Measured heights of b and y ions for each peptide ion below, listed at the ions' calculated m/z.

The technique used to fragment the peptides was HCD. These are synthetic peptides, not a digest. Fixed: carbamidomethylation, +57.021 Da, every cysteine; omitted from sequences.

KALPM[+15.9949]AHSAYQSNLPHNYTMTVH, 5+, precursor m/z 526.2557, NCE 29
156.077 ... 100 y1
200.139 ... 5 b2
255.145 ... 8 y2
313.223 ... 5 b3
356.193 ... 10 y3
383.207 ... 3 b7(2+)
405.538 ... 3 b11(3+)
426.723 ... 9 b8(2+)
462.242 ... 34 b9(2+)
487.233 ... 16 y4
501.727 ... 16 y8(2+)
543.774 ... 38 b10(2+)
550.253 ... 54 y9(2+)
588.281 ... 7 y5
588.295 ... 7 b16(3+)
606.795 ... 11 y10(2+)
607.803 ... 20 b11(2+)
626.309 ... 5 b17(3+)
651.319 ... 6 b12(2+)
663.817 ... 10 y11(2+)
707.333 ... 24 y12(2+)
708.340 ... 18 b13(2+)
751.344 ... 6 y6
771.362 ... 4 y13(2+)
865.387 ... 10 y7
1099.499 ... 4 y9

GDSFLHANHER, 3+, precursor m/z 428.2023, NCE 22
173.056 ... 17 b2
175.119 ... 3 y1
260.088 ... 4 b3
313.654 ... 4 y5(2+)
382.183 ... 18 y6(2+)
438.725 ... 32 y7(2+)
512.260 ... 27 y8(2+)
555.776 ... 100 y9(2+)
613.289 ... 5 y10(2+)
626.300 ... 5 y5

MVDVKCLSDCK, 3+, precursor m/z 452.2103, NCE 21
147.113 ... 1 y1
231.116 ... 13 b2
255.105 ... 1 y4(2+)
307.143 ... 12 y2
346.143 ... 3 b3
367.172 ... 1 b6(2+)
391.662 ... 1 y6(2+)
422.170 ... 1 y3
423.714 ... 1 b7(2+)
445.212 ... 1 b4
455.710 ... 7 y7(2+)
505.244 ... 15 y8(2+)
509.202 ... 5 y4
524.744 ... 1 b9(2+)
562.757 ... 100 y9(2+)
573.307 ... 1 b5
612.292 ... 59 y10(2+)
622.286 ... 2 y5
733.337 ... 1 b6
782.317 ... 4 y6
846.421 ... 1 b7
910.412 ... 1 y7

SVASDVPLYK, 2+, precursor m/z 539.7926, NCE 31
147.113 ... 3 y1
187.108 ... 57 b2
258.145 ... 9 b3
310.176 ... 11 y2
345.177 ... 4 b4
411.224 ... 1 y7(2+)
423.260 ... 2 y3
446.742 ... 1 y8(2+)
460.204 ... 1 b5
520.313 ... 67 y4
559.272 ... 1 b6
619.381 ... 21 y5
734.408 ... 14 y6
821.440 ... 33 y7
892.477 ... 100 y8

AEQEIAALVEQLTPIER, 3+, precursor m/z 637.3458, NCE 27
175.119 ... 6 y1
201.087 ... 14 b2
257.653 ... 17 y4(2+)
304.162 ... 3 y2
308.177 ... 8 y5(2+)
329.146 ... 10 b3
364.719 ... 1 y6(2+)
417.246 ... 2 y3
428.748 ... 4 y7(2+)
458.188 ... 17 b4
493.269 ... 2 y8(2+)
514.298 ... 90 y4
542.803 ... 1 y9(2+)
571.272 ... 15 b5
599.346 ... 2 y10(2+)
615.346 ... 100 y5
642.309 ... 15 b6
713.346 ... 38 b7
728.430 ... 47 y6
826.430 ... 37 b8
855.475 ... 2 y15(2+)
856.489 ... 31 y7
925.499 ... 17 b9
985.531 ... 33 y8
1054.542 ... 5 b10
1084.600 ... 7 y9
1182.600 ... 3 b11
1197.684 ... 2 y10
1268.721 ... 1 y11
1295.684 ... 1 b12

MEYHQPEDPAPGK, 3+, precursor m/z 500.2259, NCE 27
147.113 ... 25 y1
204.134 ... 6 y2
235.142 ... 19 y5(2+)
261.090 ... 26 b2
292.656 ... 3 y6(2+)
301.187 ... 84 y3
345.139 ... 13 b5(2+)
372.224 ... 8 y4
405.703 ... 21 y8(2+)
458.187 ... 8 b7(2+)
469.277 ... 100 y5
515.700 ... 24 b8(2+)
538.262 ... 17 y10(2+)
561.213 ... 10 b4
584.304 ... 22 y6
599.745 ... 3 b10(2+)
619.794 ... 51 y11(2+)
684.315 ... 44 y12(2+)
689.271 ... 20 b5
713.346 ... 5 y7
810.399 ... 52 y8
915.367 ... 3 b7
938.458 ... 10 y9
1030.393 ... 7 b8

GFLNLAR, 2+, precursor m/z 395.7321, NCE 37
175.119 ... 64 y1
205.097 ... 21 b2
246.156 ... 23 y2
318.181 ... 1 b3
359.240 ... 32 y3
473.283 ... 100 y4
586.367 ... 93 y5

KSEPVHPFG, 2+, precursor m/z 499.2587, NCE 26
216.134 ... 5 b2
223.108 ... 8 y2
320.160 ... 100 y3
327.174 ... 3 y6(2+)
339.682 ... 12 b6(2+)
345.177 ... 9 b3
388.208 ... 7 b7(2+)
457.219 ... 10 y4
461.743 ... 20 b8(2+)
541.298 ... 7 b5
556.288 ... 1 y5
653.341 ... 29 y6
678.357 ... 94 b6
775.410 ... 1 b7
782.383 ... 11 y7
869.415 ... 47 y8